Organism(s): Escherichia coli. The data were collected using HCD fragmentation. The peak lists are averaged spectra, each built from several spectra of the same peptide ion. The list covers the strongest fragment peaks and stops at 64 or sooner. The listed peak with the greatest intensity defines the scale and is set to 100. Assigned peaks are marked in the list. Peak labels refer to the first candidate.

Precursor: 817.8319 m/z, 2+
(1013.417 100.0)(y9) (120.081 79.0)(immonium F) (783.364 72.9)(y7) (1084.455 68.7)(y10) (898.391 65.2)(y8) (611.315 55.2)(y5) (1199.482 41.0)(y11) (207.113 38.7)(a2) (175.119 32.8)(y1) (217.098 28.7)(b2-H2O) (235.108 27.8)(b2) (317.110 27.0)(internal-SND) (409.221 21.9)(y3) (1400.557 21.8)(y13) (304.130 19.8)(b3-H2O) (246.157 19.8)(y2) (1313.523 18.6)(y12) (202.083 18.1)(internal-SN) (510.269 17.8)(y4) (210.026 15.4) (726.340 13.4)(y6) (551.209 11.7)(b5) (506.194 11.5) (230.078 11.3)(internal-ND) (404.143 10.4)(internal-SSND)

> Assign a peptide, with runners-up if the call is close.
FSSNDADDGDTTYAR
Posterior probability: 99%

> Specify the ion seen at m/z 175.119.
m/z 175.119 is y1: the last residue (R), charge 1+.

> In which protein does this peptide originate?
Putative outer membrane porin protein NmpC (nmpC, P21420), residues 46 to 60.